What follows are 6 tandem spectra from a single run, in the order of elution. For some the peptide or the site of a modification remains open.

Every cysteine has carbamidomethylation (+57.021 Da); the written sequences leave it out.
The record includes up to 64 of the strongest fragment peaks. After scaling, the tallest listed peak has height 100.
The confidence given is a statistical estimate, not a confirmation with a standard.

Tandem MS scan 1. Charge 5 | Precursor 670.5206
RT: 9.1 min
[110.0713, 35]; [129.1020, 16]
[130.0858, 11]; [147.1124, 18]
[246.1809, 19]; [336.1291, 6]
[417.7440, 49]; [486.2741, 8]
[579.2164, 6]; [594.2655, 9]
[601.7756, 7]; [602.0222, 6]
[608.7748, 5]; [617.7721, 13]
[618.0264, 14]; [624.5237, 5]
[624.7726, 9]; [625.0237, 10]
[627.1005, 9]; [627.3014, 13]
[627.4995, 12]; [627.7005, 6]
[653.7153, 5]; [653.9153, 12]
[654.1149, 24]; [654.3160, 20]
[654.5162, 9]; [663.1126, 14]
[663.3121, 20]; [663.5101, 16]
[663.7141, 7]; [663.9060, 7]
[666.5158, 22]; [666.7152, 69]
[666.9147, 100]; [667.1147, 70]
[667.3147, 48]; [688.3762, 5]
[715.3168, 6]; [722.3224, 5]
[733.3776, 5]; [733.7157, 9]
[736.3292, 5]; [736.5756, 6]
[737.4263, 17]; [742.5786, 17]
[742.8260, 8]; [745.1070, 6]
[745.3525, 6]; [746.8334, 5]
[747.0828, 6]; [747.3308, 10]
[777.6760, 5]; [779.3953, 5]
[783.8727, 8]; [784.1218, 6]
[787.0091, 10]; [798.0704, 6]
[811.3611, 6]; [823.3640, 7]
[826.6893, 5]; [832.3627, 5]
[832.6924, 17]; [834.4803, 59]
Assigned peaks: prec-NH3⁵⁺+i (666.9147); prec-NH3⁵⁺+2i (667.1147); prec-NH3⁵⁺ (666.7152); y8 (834.4803); y8²⁺ (417.7440); prec-NH3⁵⁺+3i (667.3147); immonium H (110.0713); prec-H2O⁵⁺ (666.5158); y2 (246.1809); y1 (147.1124); y7 (737.4263); y1-H2O (129.1020); y28⁵⁺+i (627.3014); y28⁵⁺+2i (627.4995); y1-NH3 (130.0858); y28⁵⁺ (627.1005); y20³⁺+i (733.7157); y9²⁺ (486.2741); b3-NH3 (336.1291); y22³⁺ (798.0704); y28⁵⁺+3i (627.7005); b5-NH3 (579.2164); y20³⁺ (733.3776)
Leading candidate: QSHQDEETGHGQRGSIKEM[+15.9949]SHHPPGHTVVK as its M+2 isotope
Estimated confidence: 55%
Other possibilities: n/a

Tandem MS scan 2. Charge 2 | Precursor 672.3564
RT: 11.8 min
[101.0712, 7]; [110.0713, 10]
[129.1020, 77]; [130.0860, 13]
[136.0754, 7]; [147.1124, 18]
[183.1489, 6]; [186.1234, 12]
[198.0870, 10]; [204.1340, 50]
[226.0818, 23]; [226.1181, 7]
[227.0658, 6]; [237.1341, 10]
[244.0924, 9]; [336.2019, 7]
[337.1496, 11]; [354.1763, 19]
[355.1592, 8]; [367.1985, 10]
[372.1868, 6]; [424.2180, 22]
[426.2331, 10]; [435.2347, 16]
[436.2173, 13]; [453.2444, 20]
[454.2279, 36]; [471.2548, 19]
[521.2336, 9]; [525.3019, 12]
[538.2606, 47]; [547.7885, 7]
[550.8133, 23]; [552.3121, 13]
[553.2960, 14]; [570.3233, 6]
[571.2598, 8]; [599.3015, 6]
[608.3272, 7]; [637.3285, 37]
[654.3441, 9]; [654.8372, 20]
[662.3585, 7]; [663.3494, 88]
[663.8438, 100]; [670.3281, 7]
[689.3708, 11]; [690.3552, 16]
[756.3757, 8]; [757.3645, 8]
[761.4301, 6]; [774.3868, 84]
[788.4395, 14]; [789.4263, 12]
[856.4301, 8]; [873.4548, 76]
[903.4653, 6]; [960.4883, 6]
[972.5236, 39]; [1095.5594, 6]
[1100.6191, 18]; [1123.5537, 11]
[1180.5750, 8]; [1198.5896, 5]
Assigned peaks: prec-NH3²⁺ (663.8438); prec-H2O²⁺ (663.3494); y7 (774.3868); y1-H2O (129.1020); y8 (873.4548); y2 (204.1340); y5 (538.2606); y9 (972.5236); y6 (637.3285); b4-NH3 (454.2279); y10²⁺ (550.8133); b2-H2O (226.0818); y4 (424.2180); b4-H2O (453.2444); b3-H2O (354.1763); b4 (471.2548); y10 (1100.6191); y1 (147.1124); b6-NH3 (690.3552); b7-H2O (788.4395); b5-NH3 (553.2960); b5-H2O (552.3121); y1-NH3 (130.0860); y2-H2O (186.1234); b7-NH3 (789.4263); b6-H2O (689.3708); b10-NH3 (1123.5537); immonium H (110.0713); y3 (367.1985); internal-VH (237.1341); b2 (244.0924); y5-NH3 (521.2336); y7-NH3 (757.3645); y8-NH3 (856.4301); b11-NH3 (1180.5750); b3-NH3 (355.1592); internal-VVH (336.2019); immonium Y (136.0754); y11²⁺ (608.3272); a1 (101.0712); b8-NH3 (903.4653); b5 (570.3233); b2-NH3 (227.0658); b3 (372.1868); b11²⁺ (599.3015); b9-NH3 (960.4883)
Leading candidate: QN[+0.9840]KVVHVNGYGK
Estimated confidence: 99%
Other possibilities: n/a
Modifications: deamidation on N2
Mass error: -0.8 ppm
Intensity explained: 86%
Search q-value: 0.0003
Protein: Dihydrolipoyl dehydrogenase, mitochondrial (DLD, P09622)

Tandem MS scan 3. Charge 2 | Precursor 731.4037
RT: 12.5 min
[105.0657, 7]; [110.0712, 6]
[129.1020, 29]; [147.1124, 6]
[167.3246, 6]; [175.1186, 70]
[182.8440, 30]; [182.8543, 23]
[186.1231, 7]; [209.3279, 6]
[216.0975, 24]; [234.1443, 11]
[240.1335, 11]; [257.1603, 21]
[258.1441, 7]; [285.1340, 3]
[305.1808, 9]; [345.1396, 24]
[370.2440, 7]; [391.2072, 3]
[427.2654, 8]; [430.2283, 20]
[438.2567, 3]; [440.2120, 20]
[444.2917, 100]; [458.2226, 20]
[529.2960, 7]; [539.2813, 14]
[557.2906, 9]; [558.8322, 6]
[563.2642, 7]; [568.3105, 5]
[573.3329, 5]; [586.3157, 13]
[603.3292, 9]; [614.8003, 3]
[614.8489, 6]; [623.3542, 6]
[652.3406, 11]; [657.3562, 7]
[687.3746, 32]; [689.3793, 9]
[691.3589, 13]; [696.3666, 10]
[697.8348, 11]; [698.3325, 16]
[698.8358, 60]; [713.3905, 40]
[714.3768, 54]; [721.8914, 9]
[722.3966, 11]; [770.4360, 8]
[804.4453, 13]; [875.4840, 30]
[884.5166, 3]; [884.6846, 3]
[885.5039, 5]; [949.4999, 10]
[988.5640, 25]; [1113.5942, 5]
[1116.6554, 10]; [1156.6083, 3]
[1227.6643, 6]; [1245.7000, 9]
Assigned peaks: y8 (875.4840); y1-H2O (129.1020); y9 (988.5640); b2 (216.0975); b3 (345.1396); internal-KEEA (458.2226); b5 (586.3157); y7 (804.4453); y6 (691.3589); prec-H2O²⁺+i (722.3966); y2 (234.1443); y10 (1116.6554); y3 (305.1808); prec-H2O²⁺ (721.8914); y11 (1245.7000); b7 (770.4360); b6 (657.3562); y5 (563.2642); y11²⁺ (623.3542); y1 (147.1124); b11 (1227.6643); y10²⁺ (558.8322); b5-H2O (568.3105); b10 (1156.6083)
Leading candidate: SQEKLALKEEASK as its M+1 isotope
Estimated confidence: 99%
Other possibilities: n/a
Modifications: none
Intensity explained: 31%
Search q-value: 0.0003
Protein: Titin (TTN, Q8WZ42)

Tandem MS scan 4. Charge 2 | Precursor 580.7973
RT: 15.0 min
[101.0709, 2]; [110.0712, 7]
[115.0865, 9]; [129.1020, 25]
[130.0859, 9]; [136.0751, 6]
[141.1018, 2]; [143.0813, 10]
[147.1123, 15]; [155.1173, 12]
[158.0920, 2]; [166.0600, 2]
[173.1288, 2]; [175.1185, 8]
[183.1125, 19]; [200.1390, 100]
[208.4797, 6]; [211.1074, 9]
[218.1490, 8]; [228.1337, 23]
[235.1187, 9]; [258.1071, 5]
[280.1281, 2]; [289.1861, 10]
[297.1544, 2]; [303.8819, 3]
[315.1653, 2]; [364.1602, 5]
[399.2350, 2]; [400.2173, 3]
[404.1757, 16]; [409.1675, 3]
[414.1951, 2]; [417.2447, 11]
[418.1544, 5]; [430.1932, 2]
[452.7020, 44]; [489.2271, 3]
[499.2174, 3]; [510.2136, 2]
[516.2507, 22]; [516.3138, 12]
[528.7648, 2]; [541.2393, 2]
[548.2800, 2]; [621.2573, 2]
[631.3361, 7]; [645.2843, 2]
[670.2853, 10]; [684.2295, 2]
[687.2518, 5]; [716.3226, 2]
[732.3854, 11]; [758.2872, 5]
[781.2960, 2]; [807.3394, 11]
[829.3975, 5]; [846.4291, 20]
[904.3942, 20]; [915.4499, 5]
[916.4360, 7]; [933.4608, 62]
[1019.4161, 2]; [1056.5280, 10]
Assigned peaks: a2 (200.1390); y9 (933.4608); y1-H2O (129.1020); b2 (228.1337); y8 (846.4291); y1 (147.1123); y5 (516.3138); y7 (732.3854); y4 (417.2447); y3 (289.1861); internal-AA (143.0813); b2-NH3 (211.1074); y1-NH3 (130.0859); internal-AA-CO (115.0865); y2 (218.1490); y6 (631.3361); y9-NH3 (916.4360); y8-NH3 (829.3975); y9-H2O (915.4499); internal-SNTD (418.1544); y4-NH3 (400.2173); b3 (315.1653); immonium Q (101.0709); internal-NTDV (430.1932); b3-H2O (297.1544); b6 (645.2843); internal-DVQA (414.1951); y4-H2O (399.2350)
Leading candidate: NLSNTDVQAAK
Estimated confidence: 99%
Other possibilities: n/a
Modifications: none
Mass error: -2.8 ppm
Intensity explained: 60%
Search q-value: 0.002
Protein: Cytochrome b-c1 complex subunit 2, mitochondrial (UQCRC2, P22695)

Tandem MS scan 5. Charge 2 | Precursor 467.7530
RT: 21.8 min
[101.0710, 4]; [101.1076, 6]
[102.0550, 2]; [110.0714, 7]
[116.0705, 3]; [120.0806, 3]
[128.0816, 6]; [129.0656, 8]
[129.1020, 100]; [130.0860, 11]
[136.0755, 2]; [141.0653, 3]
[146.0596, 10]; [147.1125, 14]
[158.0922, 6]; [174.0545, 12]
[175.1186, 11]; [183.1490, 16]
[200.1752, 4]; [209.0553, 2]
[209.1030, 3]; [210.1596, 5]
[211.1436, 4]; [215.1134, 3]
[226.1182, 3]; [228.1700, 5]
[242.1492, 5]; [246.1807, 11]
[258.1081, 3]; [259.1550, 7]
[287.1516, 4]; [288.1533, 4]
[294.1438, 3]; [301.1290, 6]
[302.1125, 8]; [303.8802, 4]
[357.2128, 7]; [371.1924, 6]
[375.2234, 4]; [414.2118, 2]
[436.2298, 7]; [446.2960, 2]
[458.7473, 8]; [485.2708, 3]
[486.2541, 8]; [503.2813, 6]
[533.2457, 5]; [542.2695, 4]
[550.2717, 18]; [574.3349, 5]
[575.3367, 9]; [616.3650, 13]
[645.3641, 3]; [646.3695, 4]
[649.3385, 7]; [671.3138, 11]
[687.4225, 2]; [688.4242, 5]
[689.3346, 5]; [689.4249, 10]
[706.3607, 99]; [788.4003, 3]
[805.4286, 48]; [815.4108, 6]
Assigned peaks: y1-H2O (129.1020); y1 (147.1125); y5 (616.3650); y2 (246.1807); b5-H2O (671.3138); y1-NH3 (130.0860); prec-H2O²⁺ (458.7473); b2-NH3 (302.1125); y4-NH3 (486.2541); y3-H2O (357.2128); b2-H2O (301.1290); immonium K (101.1076); internal-LQE (371.1924); y4 (503.2813); y2-H2O (228.1700); y3 (375.2234); a1 (101.0710); b4-H2O (542.2695); y4-H2O (485.2708); b3-H2O (414.2118); immonium E (102.0550)
Leading candidate: QW[+3.9949]LQEVK
Estimated confidence: 90%
Other possibilities: n/a
Modifications: oxidation to kynurenine on W2
Mass error: -0.6 ppm
Intensity explained: 39%
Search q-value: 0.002
Protein: Aspartate aminotransferase, mitochondrial (GOT2, P00505)

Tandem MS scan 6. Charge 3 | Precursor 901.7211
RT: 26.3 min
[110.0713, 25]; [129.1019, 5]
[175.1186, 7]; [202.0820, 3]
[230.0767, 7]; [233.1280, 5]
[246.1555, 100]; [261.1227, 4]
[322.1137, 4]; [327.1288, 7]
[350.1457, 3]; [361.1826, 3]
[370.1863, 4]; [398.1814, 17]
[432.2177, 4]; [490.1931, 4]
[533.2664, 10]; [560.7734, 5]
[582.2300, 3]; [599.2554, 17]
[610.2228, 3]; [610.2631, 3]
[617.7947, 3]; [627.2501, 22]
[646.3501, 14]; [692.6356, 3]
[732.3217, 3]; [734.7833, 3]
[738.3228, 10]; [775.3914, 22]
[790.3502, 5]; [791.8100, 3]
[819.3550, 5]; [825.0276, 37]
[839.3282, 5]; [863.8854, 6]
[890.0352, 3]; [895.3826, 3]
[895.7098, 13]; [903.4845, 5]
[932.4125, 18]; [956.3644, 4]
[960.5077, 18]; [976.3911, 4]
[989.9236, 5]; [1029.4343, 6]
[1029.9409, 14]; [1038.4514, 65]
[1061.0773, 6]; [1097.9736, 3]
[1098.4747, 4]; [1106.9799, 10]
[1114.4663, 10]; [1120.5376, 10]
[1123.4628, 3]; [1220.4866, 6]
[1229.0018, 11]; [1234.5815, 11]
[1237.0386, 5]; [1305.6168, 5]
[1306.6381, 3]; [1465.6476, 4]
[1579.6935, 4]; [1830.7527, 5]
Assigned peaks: y2 (246.1555); y18²⁺ (1038.4514); y21³⁺ (825.0276); immonium H (110.0713); b5 (627.2501); y7 (775.3914); y16²⁺ (932.4125); y9 (960.5077); internal-PYH (398.1814); a5 (599.2554); y18-NH3²⁺ (1029.9409); y6 (646.3501); prec-NH3³⁺ (895.7098); b21²⁺ (1229.0018); y11 (1234.5815); y5 (533.2664); y19²⁺ (1106.9799); y10 (1120.5376); y1 (175.1186); b2 (230.0767); b3 (327.1288); y15²⁺ (863.8854); internal-PY-CO (233.1280); b7 (839.3282); y17²⁺ (989.9236); y8 (903.4845); y14²⁺ (790.3502); y12 (1305.6168); y21²⁺ (1237.0386); y10²⁺ (560.7734); y19-NH3²⁺ (1098.4747); internal-PY (261.1227); y14 (1579.6935); b8 (976.3911); b4 (490.1931); y13 (1465.6476); y4 (432.2177); internal-HPD (350.1457); b5-NH3 (610.2228); y3 (361.1826); b13²⁺ (791.8100); b9 (1123.4628); prec-H2O³⁺ (895.3826); y11²⁺ (617.7947); internal-PYHPD (610.2631); a2 (202.0820); b12²⁺ (734.7833); y19-H2O²⁺ (1097.9736)
Leading candidate: NDPYHPDHFNCANCGKELTADAR as its M+1 isotope
Estimated confidence: 99%
Other possibilities: n/a
Modifications: only the fixed ones
Intensity explained: 88%
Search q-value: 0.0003
Protein: LIM and senescent cell antigen-like-containing domain protein 1 (LIMS1, P48059)

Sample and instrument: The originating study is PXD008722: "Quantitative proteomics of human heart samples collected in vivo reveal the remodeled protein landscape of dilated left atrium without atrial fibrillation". organism=Homo sapiens. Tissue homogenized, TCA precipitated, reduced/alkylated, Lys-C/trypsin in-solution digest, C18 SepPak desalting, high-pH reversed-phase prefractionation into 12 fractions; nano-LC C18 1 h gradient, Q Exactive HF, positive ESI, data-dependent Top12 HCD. Sample conditions: material: right atrium biopsy; clinical group: mitral valve regurgitation; fraction: 12. The protease here was trypsin. Fragmentation mode: HCD.